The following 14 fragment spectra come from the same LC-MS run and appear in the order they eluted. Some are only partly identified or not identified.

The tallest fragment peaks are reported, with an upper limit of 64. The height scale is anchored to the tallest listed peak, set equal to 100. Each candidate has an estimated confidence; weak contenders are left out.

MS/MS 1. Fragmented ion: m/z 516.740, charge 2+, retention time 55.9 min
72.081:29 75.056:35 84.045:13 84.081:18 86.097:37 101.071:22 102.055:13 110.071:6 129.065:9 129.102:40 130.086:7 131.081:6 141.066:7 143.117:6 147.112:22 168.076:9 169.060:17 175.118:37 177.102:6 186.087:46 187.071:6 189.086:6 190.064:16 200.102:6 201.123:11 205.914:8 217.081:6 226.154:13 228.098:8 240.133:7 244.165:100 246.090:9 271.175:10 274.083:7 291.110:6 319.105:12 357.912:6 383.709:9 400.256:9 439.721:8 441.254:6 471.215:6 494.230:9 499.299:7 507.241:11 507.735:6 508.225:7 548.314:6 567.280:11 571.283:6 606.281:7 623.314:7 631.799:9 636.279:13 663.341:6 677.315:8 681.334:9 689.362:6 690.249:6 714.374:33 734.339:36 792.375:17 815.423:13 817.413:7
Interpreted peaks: 72.081 is imm(V), 84.045 is imm(E-18), 84.081 is imm(K-17), 101.071 is imm(Q), 102.055 is imm(E), 129.102 is y1-18, 130.086 is y1-17, 147.112 is y1, 190.064 is a1, 226.154 is y2-18, 244.165 is y2, 291.110 is a2, 319.105 is b2, 400.256 is y4, 507.735 is p-18^2, 508.225 is p-17^2, 690.249 is b6, 714.374 is y7, 815.423 is y8
Candidates, best first: {"[+57.0215]-C[+57.0215]TGQEGVPK": "highly likely, 90%"}

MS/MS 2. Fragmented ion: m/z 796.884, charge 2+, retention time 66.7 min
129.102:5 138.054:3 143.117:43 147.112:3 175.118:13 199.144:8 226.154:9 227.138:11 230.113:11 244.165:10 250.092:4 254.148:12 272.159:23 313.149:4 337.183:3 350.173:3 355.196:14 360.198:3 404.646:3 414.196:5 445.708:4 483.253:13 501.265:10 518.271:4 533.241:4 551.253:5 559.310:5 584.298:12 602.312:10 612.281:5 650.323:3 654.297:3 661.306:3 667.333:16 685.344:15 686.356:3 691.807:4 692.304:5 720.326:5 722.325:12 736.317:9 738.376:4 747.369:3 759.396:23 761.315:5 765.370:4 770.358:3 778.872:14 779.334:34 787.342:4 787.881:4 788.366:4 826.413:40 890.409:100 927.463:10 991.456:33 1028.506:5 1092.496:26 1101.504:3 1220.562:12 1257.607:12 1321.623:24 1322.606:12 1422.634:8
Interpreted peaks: 143.117 is a1, 175.118 is y1, 230.113 is int. TQ, 244.165 is a2, 254.148 is b2-18, 272.159 is b2, 355.196 is b3-18, 360.198 is y3, 445.708 is y9^2, 483.253 is b4-18, 501.265 is b4, 518.271 is y5, 584.298 is b5-18, 602.312 is b5, 661.306 is y13^2, 685.344 is b6-18, 722.325 is y7, 787.881 is p-18^2, 788.366 is p-17^2, 826.413 is y9-64, 890.409 is y9, 927.463 is y10-64, 991.456 is y10, 1028.506 is y11-64, 1092.496 is y11, 1220.562 is y12, 1257.607 is y13-64, 1321.623 is y13
Candidates, best first: {"[+57.0215]-LTTQTTPAGM[+15.9949]SAANR": "more likely than not, 70%", "none of these": "less likely, 30%"}

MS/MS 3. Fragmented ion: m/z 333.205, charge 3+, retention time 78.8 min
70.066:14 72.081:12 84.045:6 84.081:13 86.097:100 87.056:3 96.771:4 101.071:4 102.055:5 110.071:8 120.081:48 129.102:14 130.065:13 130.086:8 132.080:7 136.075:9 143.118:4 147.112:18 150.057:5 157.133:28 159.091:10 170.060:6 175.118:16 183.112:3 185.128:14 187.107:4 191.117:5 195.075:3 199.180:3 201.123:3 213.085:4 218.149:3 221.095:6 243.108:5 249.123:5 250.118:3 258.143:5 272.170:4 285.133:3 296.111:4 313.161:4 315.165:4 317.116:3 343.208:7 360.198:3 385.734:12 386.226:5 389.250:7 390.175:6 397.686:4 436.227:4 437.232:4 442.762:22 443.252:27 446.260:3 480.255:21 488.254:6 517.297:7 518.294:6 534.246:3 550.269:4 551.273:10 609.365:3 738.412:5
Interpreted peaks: 70.066 is imm(P), 84.081 is imm(K-17), 86.097 is imm(L/I), 129.102 is y1-18, 130.086 is y1-17, 147.112 is y1, 183.112 is b2-17, 446.260 is y3, 517.297 is y4, 738.412 is b7
Candidates, best first: {"KAIPAAE[+57.0215]IK": "about even, 60%", "none of these": "about even, 40%"}

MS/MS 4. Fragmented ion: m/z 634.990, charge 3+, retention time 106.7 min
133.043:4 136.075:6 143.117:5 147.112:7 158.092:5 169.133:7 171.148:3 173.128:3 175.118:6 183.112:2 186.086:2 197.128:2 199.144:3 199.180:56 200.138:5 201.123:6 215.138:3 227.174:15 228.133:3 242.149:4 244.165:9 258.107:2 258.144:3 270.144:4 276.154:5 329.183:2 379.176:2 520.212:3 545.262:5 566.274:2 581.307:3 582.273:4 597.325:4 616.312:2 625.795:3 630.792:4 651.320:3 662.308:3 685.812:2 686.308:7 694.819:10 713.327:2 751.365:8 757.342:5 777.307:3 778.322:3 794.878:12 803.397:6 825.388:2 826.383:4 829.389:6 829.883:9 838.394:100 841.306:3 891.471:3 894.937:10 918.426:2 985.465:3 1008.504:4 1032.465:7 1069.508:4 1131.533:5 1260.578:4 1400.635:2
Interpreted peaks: nothing assigned
Candidates, best first: no confident match

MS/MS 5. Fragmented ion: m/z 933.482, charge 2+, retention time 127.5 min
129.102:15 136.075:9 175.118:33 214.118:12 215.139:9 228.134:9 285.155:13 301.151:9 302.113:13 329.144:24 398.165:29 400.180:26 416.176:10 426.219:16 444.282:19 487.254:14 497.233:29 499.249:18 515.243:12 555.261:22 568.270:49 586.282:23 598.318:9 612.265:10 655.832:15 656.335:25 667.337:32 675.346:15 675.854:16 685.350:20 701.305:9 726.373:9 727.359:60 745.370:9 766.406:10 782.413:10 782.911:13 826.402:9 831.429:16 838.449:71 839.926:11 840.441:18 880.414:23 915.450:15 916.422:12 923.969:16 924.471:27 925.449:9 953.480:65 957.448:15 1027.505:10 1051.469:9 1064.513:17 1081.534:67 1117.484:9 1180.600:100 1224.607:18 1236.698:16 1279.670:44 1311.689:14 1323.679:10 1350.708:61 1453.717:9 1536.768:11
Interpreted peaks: 175.118 is y1, 214.118 is int. GGV, 228.134 is int. VQ, 285.155 is int. GGVA, 329.144 is int. VDGG, 398.165 is b5-18, 400.180 is int. VQN[+0.9840]G, 416.176 is b5, 426.219 is y3, 497.233 is b6-18, 515.243 is b6, 555.261 is y4, 568.270 is b7-18, 586.282 is b7, 667.337 is b8-18, 675.854 is y12^2, 685.350 is b8, 766.406 is b9-18, 782.413 is y15^2, 782.911 is y15^2 isotope, 838.449 is y7, 839.926 is y16^2, 923.969 is p-18^2, 924.471 is p-17^2, 953.480 is y8, 1027.505 is b11, 1064.513 is y9-17, 1081.534 is y9, 1180.600 is y10, 1279.670 is y11, 1350.708 is y12
Candidates, best first: {"SVDGGVAVVQN[+0.9840]GIIENHR as its M+1 isotope": "highly likely, 90%"}

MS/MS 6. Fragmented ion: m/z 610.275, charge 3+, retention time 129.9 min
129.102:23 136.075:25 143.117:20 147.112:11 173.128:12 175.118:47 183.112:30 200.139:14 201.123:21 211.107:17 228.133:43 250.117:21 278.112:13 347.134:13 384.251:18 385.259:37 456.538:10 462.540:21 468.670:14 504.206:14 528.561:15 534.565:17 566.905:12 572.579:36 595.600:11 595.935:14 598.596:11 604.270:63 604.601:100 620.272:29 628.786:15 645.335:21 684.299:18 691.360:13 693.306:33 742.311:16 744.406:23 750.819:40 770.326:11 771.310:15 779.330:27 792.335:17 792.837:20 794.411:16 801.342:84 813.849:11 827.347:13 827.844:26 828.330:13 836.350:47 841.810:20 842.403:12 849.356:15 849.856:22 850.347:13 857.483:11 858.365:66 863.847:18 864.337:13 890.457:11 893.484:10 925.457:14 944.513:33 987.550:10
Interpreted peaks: 136.075 is imm(Y), 175.118 is y1, 200.139 is a2, 211.107 is b2-17, 228.133 is b2, 534.565 is y14^3, 572.579 is y15^3, 604.270 is p-18^3, 604.601 is p-17^3, 684.299 is y12-18^2, 693.306 is y12^2, 742.311 is y13-17^2, 750.819 is y13^2, 792.335 is y14-18^2, 792.837 is y14-17^2, 794.411 is y7, 801.342 is y14^2, 849.356 is y15-18^2, 849.856 is y15-17^2, 858.365 is y15^2, 893.484 is y8
Candidates, best first: {"LNTDENPNVASQYGIR, carrying a calcium ion in place of two protons (+37.947 Da) at an undetermined site": "about even, 40%", "none of these": "about even, 60%"}

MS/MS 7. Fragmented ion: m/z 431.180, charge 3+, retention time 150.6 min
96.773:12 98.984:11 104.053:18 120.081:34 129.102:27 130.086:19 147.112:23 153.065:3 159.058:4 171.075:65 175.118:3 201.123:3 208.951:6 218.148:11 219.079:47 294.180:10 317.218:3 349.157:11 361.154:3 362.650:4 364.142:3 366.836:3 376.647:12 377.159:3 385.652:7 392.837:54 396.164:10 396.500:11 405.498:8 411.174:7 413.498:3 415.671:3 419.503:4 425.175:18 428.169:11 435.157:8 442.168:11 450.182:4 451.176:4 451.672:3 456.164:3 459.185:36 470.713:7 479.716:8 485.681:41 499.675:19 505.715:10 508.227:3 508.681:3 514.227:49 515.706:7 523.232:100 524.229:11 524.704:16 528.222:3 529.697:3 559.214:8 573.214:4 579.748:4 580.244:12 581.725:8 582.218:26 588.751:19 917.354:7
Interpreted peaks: 104.053 is imm(M), 120.081 is imm(F), 129.102 is y1-18, 130.086 is y1-17, 147.112 is y1, 219.079 is a2, 294.180 is y2, 349.157 is y9^3, 392.837 is y10^3, 425.175 is p-18^3, 470.713 is y8-18^2, 479.716 is y8^2, 514.227 is y9-18^2, 523.232 is y9^2, 579.748 is y10-18^2, 580.244 is y10-17^2, 588.751 is y10^2
Candidates, best first: {"DMSAQALNEFK with a calcium ion in place of two protons (+37.947 Da); the site is not settled": "highly likely, 90%"}

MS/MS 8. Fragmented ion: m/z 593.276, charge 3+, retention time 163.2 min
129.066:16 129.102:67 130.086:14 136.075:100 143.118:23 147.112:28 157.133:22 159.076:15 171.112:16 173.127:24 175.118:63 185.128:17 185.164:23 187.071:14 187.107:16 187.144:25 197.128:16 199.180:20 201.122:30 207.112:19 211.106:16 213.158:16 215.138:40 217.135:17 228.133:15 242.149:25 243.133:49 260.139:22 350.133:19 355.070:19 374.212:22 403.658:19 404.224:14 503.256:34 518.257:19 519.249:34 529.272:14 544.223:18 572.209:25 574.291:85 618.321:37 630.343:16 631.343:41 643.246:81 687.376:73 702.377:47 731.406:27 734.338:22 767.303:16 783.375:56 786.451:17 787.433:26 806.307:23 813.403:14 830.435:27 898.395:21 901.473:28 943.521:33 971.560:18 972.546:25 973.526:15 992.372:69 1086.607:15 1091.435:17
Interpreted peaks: 136.075 is imm(Y), 175.118 is y1, 350.133 is int. YAD, 374.212 is y3, 503.256 is y4, 572.209 is b6, 574.291 is y5, 643.246 is b7, 687.376 is y6, 786.451 is y7, 806.307 is b8, 901.473 is y8, 992.372 is b10, 1091.435 is b11
Candidates, best first: {"M[+15.9949]ANE[-18.0106]GAAYADVLAEAQR": "more likely than not, 80%", "none of these": "less likely, 20%"}

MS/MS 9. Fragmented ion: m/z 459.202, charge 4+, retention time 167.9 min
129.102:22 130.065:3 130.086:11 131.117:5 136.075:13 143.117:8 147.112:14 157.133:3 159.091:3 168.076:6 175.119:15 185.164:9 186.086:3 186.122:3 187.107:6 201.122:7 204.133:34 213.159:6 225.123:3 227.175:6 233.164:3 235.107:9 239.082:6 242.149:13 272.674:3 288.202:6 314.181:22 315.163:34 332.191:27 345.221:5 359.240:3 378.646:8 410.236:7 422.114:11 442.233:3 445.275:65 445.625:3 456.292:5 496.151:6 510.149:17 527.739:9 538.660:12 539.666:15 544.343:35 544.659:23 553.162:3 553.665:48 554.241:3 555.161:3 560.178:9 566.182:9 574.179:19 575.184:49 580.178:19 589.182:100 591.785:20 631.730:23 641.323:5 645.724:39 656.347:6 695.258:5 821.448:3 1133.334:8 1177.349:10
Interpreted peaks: 129.102 is y1-18, 130.086 is y1-17, 147.112 is y1, 186.122 is y2-18, 187.107 is y2-17, 204.133 is y2, 272.674 is y5^2, 314.181 is y3-18, 315.163 is y3-17, 332.191 is y3, 422.114 is b3, 445.275 is y4, 544.343 is y5, 591.785 is y11^2, 641.323 is y12^2
Candidates, best first: {"C[+57.0215]TC[+57.0215]MVAEESAIVLQGK and a potassium ion in place of a proton (+37.956 Da), position not fixed by the fragments": "highly likely, 90%"}

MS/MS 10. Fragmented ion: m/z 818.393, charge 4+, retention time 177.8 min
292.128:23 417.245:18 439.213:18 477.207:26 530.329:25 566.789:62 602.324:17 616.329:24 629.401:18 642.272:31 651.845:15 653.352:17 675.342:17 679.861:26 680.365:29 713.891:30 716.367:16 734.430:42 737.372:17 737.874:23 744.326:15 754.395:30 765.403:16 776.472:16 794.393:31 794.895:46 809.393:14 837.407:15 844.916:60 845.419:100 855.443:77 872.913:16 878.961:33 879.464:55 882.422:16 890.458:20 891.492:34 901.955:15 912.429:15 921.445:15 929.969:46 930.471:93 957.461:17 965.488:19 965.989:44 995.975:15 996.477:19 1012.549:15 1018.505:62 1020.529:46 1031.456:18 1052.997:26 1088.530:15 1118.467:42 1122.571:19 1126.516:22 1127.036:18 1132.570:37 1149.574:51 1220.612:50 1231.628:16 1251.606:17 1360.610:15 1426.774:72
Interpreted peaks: 439.213 is y3, 642.272 is b7, 653.352 is y5, 737.372 is y6-17, 754.395 is y6, 844.916 is y14-18^2, 845.419 is y14-18^2 isotope, 855.443 is y7, 872.913 is b17-18^2, 995.975 is b19^2, 996.477 is b19^2 isotope, 1018.505 is y8, 1052.997 is b20^2
Candidates, best first: {"EDAGPTAHPVKPAEYQAIDNFYTTTIYEK as its M+1 isotope": "more likely than not, 80%", "none of these": "less likely, 20%"}

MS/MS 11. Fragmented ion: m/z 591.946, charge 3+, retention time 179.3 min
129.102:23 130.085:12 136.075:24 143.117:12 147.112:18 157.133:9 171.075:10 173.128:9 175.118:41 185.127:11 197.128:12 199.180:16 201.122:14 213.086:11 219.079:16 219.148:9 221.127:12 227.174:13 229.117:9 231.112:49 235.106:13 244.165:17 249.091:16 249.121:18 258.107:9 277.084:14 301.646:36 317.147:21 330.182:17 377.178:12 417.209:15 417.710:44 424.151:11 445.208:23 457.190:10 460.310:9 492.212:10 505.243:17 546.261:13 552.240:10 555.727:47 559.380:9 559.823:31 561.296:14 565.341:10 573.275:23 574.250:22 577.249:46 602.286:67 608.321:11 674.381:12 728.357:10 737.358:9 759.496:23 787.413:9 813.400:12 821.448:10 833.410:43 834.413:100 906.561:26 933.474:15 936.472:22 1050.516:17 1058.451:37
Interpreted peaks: 175.118 is y1, 219.079 is a2, 301.646 is y5^2, 377.178 is y3, 505.243 is y4, 602.286 is y5, 1058.451 is b9
Candidates, best first: {"DMFLHGLEDLPQSDR as its M+1 isotope": "more likely than not, 65%", "none of these": "less likely, 35%"}

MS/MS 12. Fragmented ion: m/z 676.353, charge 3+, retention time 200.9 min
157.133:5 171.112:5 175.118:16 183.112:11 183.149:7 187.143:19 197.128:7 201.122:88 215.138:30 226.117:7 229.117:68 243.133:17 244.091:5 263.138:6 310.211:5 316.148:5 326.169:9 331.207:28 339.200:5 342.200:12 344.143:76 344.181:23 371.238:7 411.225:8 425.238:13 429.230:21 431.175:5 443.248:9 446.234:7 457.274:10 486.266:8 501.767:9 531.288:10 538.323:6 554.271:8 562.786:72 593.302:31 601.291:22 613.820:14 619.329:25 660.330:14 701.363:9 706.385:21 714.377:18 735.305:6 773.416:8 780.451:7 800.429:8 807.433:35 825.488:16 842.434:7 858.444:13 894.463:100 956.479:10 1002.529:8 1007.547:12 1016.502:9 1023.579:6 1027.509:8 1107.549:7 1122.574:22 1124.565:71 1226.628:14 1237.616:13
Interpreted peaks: 175.118 is y1, 331.207 is y3, 531.288 is y5, 613.820 is y11^2, 660.330 is y6, 701.363 is b7, 773.416 is y7, 800.429 is b8, 1016.502 is y9, 1226.628 is y11
Candidates, best first: {"M[+15.9949]GLVNAVVPLDQLEAEGVR as its M+1 isotope": "more likely than not, 75%", "M[+15.9949]GLVN[+0.9840]AVVPLDQLEAEGVR": "less likely, 10%", "none of these": "less likely, 15%"}

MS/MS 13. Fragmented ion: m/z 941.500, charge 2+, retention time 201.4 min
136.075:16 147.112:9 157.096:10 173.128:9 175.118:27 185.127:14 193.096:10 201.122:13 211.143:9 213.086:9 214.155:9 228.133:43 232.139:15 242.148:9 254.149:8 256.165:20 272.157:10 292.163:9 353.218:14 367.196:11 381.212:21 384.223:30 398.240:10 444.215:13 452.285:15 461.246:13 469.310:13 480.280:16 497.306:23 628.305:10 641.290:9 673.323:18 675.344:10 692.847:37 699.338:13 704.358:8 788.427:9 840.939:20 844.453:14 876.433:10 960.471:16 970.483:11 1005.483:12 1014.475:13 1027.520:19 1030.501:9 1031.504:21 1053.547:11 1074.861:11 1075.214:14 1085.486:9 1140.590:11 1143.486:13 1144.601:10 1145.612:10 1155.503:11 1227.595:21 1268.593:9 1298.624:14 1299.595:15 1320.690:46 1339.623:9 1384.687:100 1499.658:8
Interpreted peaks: 136.075 is imm(Y), 147.112 is y1, 157.096 is b2, 228.133 is int. IGG, 254.149 is int. GTI-18, 256.165 is b3, 272.157 is int. GTI, 367.196 is b4-17, 384.223 is b4, 469.310 is a5, 480.280 is b5-17, 497.306 is b5, 628.305 is y5, 692.847 is y13^2, 699.338 is y6, 970.483 is y9, 1027.520 is y10, 1140.590 is y11, 1320.690 is y13-64, 1384.687 is y13
Candidates, best first: {"GVVQIPM[+15.9949]IGGTIAFGYNK as its M+1 isotope": "highly likely, 95%"}

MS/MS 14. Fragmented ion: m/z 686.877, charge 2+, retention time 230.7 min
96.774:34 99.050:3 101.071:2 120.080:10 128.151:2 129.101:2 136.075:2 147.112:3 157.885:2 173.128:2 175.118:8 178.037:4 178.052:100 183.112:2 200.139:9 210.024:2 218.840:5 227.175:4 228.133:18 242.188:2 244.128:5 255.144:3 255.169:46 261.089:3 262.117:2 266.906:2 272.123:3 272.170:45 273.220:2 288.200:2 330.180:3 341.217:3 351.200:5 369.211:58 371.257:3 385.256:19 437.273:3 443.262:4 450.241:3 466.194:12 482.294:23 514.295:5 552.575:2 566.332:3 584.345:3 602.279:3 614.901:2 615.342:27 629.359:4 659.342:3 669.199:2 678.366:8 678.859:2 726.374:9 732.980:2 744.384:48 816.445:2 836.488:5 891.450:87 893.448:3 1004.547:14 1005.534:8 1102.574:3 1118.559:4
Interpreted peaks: 120.080 is imm(F), 175.118 is y1, 200.139 is int. LN-28, 227.175 is a2, 228.133 is int. LN, 255.144 is y2-17, 255.169 is b2, 272.170 is y2, 341.217 is a3, 351.200 is b3-18, 369.211 is b3, 385.256 is y3, 482.294 is b4, 514.295 is y4, 615.342 is y5, 629.359 is b5, 678.366 is p-17^2, 726.374 is y6-18, 744.384 is y6, 891.450 is y7
Candidates, best first: {"[+27.9949]-LLNLFETELPR": "highly likely, 90%"}

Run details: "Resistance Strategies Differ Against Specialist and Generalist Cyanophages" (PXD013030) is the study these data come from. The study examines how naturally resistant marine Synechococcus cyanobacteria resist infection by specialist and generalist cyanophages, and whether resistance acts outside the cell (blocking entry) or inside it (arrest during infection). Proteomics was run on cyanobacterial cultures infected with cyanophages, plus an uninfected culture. The sample: organism: Synechococcus; treatment: cyanophage infection. The peptides come from proteins digested with trypsin. Tandem mass spectra were obtained on Q Exactive by means of HCD fragmentation.